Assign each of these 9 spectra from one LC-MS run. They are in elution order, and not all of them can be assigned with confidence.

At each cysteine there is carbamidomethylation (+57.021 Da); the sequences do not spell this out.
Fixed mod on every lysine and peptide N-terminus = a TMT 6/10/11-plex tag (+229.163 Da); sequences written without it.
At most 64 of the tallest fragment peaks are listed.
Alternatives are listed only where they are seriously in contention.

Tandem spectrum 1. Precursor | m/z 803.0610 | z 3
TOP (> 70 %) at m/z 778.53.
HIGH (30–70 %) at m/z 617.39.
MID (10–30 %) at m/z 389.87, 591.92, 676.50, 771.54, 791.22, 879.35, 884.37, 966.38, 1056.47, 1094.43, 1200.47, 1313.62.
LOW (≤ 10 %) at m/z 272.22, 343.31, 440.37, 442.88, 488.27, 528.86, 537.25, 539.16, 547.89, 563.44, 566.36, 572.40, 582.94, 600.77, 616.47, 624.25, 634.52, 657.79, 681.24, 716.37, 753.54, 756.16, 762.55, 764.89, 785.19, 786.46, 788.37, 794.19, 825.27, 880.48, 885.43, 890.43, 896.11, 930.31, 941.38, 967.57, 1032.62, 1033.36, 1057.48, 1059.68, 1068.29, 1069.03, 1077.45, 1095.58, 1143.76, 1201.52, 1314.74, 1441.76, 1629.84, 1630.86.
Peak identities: 272.22 = y2 +PR; 343.31 = y3 +A; 537.25 = y5 +GH; 624.25 = y6 +S; 681.24 = y7 +G; 778.53 = y8 +P; 389.87 = y8++; 879.35 = y9 +T; 440.37 = y9++; 966.38 = y10 +S; 1094.43 = y11 +Q; 547.89 = y11++; 676.50 = y14++ +SGI; 762.55 = y16++ +GD; 896.11 = y19++ +PGL; 488.27 = b2 +EE; 617.39 = b3 +E; 771.54 = b5 +PG; 884.37 = b6 +L; 941.38 = b7 +G; 1056.47 = b8 +D; 1143.76 = b9 +S; 1200.47 = b10 +G; 1313.62 = b11 +I; 1441.76 = b12 +Q; 764.89 = b13++ +S; 1629.84 = b14 +T; 1077.45 = y11-NH3; 539.16 = y11-H2O++ or y11-NH3++; 880.48 = y9 isotope; 885.43 = b6 isotope; 967.57 = y10 isotope; 1057.48 = b8 isotope; 1095.58 = y11 isotope; 1201.52 = b10 isotope; 1314.74 = b11 isotope; 1630.86 = b14 isotope
Peptide: EEEPGLGDSGIQSTPGSGHAPR
Conf.: secure, 99%
Could also be: -

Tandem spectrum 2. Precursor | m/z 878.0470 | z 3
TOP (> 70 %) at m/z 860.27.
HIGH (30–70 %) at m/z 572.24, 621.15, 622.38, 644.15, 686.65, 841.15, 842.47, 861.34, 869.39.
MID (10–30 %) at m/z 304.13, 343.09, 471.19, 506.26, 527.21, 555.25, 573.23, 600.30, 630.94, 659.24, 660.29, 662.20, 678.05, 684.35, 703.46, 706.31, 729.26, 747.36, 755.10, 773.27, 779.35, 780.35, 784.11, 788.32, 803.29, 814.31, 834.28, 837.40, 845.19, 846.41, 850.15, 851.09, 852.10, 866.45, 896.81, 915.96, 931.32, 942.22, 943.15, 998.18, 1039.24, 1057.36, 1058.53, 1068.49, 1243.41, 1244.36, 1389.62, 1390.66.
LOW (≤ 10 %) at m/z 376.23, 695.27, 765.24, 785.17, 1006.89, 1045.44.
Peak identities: 304.13 = y2 +ER; 506.26 = y4 +SD; 621.15 = y5 +D; 784.11 = y6 +Y; 841.15 = y7 +G; 942.22 = y8 +T; 1057.36 = y9 +D; 1243.41 = y10 +W; 686.65 = y11++ +E; 572.24 = b3 +DQV; 659.24 = b4 +S; 803.29 = b6 +GS; 860.27 = b7 +G; 931.32 = b8 +A; 1045.44 = b9 +N; 630.94 = b11++ +NT; 1389.62 = b12 +E; 695.27 = b12++; 788.32 = b13++ +W; 896.81 = b15++ +DT; 1006.89 = b17++ +GY; 555.25 = b3-NH3; 779.35 = b13-H2O++; 842.47 = y14-H2O++ or b7-H2O; 861.34 = b7 isotope
Peptide: DQVSGSGANNTEWDTGYDSDER
Conf.: secure, 99%
Could also be: -

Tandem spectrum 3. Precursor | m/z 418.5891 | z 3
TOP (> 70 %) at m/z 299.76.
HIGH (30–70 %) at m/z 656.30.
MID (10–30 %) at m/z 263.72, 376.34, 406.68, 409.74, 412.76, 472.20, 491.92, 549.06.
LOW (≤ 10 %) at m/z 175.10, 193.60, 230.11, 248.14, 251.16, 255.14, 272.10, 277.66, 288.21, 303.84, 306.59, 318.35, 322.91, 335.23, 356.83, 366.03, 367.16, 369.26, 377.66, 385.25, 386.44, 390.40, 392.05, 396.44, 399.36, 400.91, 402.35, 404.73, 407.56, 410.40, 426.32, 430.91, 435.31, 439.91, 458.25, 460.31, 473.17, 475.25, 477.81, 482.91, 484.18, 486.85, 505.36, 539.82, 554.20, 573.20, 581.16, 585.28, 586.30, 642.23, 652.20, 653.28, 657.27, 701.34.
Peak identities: 175.10 = y1 +R; 272.10 = y2 +P; 385.25 = y3 +L; 472.20 = y4 +S; 585.28 = y5 +L; 656.30 = y6 +A; 299.76 = b3++ +RPD; 491.92 = b7++; 412.76 = precursor-H2O+++; 473.17 = y4 isotope; 586.30 = y5 isotope; 657.27 = y6 isotope
Peptide: RPDALSLPR
Conf.: secure, 99%
Could also be: -

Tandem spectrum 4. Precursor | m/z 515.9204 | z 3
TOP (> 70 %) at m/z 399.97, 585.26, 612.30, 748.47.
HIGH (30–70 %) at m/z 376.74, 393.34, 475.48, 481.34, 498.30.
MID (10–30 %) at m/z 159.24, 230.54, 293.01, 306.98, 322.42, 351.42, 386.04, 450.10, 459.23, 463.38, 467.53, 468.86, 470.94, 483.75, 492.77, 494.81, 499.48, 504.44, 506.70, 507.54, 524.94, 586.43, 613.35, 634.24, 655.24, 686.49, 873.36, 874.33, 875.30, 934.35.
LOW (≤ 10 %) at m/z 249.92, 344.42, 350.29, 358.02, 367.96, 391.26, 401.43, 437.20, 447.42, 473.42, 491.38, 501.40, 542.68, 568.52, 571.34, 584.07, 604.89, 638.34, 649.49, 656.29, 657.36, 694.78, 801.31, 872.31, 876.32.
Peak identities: 401.43 = y3 +PER; 498.30 = y4 +P; 249.92 = y4++; 585.26 = y5 +S; 748.47 = y6 +Y; 934.35 = y7 +W; 358.02 = y8+++ +H; 344.42 = b1 +N; 475.48 = b2 +M; 612.30 = b3 +H; 306.98 = b3++; 399.97 = b4++ +W; 481.34 = b5++ +Y; 524.94 = b6++ +S; 686.49 = b9++ +PPE; 447.42 = a2; 159.24 = imm W; 499.48 = y4 isotope; 586.43 = y5 isotope; 613.35 = b3 isotope
Peptide: NMHWYSPPER
Conf.: secure, 99%
Could also be: -

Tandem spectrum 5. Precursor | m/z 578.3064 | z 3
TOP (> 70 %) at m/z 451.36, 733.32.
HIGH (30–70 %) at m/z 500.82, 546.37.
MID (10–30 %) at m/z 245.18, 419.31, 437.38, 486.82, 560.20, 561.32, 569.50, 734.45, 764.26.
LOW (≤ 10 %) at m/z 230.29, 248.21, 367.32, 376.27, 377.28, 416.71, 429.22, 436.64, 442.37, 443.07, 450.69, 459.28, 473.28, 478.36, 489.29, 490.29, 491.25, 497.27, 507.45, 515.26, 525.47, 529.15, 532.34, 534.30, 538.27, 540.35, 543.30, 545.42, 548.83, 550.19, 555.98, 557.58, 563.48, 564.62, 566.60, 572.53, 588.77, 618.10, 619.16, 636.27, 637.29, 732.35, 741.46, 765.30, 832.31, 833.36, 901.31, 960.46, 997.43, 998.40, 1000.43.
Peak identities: 500.82 = y9++; 732.35 = b5; 540.35 = y5-H2O; 473.28 = a3; 451.36 = y8++ or b7++
Peptide: SPSCAVALCAIAQR
Conf.: uncertain, 40%
Could also be: -

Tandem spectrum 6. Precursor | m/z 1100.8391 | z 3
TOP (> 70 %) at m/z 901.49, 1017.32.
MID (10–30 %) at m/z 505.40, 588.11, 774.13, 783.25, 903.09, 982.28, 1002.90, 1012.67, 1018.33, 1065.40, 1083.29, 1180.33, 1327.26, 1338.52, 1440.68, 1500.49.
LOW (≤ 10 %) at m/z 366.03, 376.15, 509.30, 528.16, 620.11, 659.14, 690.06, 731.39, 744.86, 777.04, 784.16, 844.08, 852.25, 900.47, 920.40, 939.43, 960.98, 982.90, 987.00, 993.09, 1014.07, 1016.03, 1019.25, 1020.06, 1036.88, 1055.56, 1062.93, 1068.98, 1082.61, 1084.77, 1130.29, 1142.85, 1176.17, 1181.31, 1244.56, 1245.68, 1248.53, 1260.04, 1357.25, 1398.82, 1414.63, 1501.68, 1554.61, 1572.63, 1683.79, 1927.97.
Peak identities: 376.15 = y1 +K; 505.40 = y2 +E; 620.11 = y3 +D; 783.25 = y4 +Y; 920.40 = y5 +H; 1130.29 = y7 +LP; 1244.56 = y8 +N; 744.86 = y10++ +DE; 1357.25 = y20++; 1414.63 = y21++ +D; 588.11 = b3 +NED; 659.14 = b4 +A; 774.13 = b5 +D; 903.09 = b6 +E; 1180.33 = b8 +NY; 1327.26 = b9 +F; 1440.68 = b10 +I; 1554.61 = b11 +N; 1017.32 = y6 or b7; 1142.85 = y16++ or b17++; 784.16 = y4 isotope; 1181.31 = b8 isotope
Peptide: NEDADENYFINEEDENLPHYDEK
Conf.: secure, 99%
Could also be: -

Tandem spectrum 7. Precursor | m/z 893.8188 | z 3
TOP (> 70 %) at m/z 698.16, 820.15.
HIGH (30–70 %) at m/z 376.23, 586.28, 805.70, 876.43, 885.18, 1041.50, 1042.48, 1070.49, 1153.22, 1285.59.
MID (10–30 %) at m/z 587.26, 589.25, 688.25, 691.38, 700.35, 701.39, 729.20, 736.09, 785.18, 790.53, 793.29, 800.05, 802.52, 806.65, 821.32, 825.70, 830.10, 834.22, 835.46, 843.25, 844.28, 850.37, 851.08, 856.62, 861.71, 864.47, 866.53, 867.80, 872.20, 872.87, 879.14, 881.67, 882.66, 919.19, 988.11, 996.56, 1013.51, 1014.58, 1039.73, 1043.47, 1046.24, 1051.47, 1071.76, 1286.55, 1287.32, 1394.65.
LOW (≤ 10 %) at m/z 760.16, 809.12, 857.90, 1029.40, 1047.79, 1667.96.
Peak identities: 376.23 = y1 +K; 586.28 = y3 +PL; 700.35 = y4 +N; 1013.51 = y7 +PSE; 1070.49 = y8 +G; 1394.65 = y11 +PNL; 698.16 = y11++; 820.15 = y13++ +PF; 919.19 = y15++ +PT; 729.20 = b5; 843.25 = b6 +N; 1041.50 = b8 +PT; 1285.59 = b10 +PF; 805.70 = b13++ +PNL; 882.66 = b15++ +GP; 587.26 = y3 isotope; 701.39 = y4 isotope; 1014.58 = y7 isotope; 1042.48 = b8 isotope; 1286.55 = b10 isotope
Peptide: SPSLDNPTPFPNLGPSENPLK
Conf.: probable, 90%
Could also be: -

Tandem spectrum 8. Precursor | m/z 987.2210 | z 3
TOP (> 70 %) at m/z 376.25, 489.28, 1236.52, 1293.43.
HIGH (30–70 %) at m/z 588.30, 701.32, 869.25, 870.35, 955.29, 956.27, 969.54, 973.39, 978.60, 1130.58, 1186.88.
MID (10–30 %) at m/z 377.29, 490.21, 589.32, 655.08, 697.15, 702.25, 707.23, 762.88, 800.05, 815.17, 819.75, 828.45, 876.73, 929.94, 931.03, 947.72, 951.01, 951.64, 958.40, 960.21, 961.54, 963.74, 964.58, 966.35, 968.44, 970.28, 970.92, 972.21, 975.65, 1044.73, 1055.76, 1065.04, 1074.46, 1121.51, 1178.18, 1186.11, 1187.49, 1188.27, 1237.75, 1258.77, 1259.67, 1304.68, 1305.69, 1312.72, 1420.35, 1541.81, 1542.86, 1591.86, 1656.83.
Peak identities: 376.25 = y1 +K; 489.28 = y2 +L; 588.30 = y3 +V; 701.32 = y4 +L; 1044.73 = y7 +TEL; 1304.68 = y9 +PY; 869.25 = b6; 1312.72 = b10; 707.23 = b11++ +T; 1541.81 = b12 +Q; 828.45 = b13++ +N; 876.73 = b14++ +P; 958.40 = b15++ +Y; 1186.88 = b19++; 1236.52 = b20++ +V; 377.29 = y1 isotope; 490.21 = y2 isotope; 589.32 = y3 isotope; 702.25 = y4 isotope; 870.35 = b6 isotope; 1305.69 = y9 isotope
Peptide: SPLQTIGEEQTQNPYTELLVLK
Conf.: secure, 99%
Could also be: -

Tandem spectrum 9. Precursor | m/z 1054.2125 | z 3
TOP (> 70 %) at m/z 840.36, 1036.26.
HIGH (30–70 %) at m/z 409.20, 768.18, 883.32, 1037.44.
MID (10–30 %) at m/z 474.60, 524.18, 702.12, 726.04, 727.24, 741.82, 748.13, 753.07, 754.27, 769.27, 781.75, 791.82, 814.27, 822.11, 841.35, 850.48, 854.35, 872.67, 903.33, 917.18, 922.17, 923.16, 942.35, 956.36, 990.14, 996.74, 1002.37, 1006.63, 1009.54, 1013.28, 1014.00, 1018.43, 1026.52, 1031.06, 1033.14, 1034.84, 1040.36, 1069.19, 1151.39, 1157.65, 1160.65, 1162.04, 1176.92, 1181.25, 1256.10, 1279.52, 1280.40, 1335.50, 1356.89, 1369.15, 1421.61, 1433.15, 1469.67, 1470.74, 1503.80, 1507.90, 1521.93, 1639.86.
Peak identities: 409.20 = y3 +PHR; 524.18 = y4 +D; 768.18 = y6 +PF; 883.32 = y7 +D; 1069.19 = y8 +W; 1469.67 = y12; 840.36 = b6; 1151.39 = b9 +PTL; 1279.52 = b10 +Q; 769.27 = y6 isotope; 841.35 = b6 isotope; 1280.40 = b10 isotope; 1470.74 = y12 isotope
Peptide: LPDTALPTLQNGAAVTDLAWDPFDPHR
Conf.: probable, 90%
Could also be: -

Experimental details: Organism(s): Homo sapiens. The sample: material: cells (streptavidin-enriched proximity-labeled proteins); genotype: doxycycline-inducible AT1R-APEX overexpression; extract: biotin-streptavidin enrichment; method: TMT multiplexed labeling, Orbitrap. Proteolysis was carried out with trypsin. The experiment used CID for fragmentation. Fragment masses are of low resolution, good to about 0.5 m/z.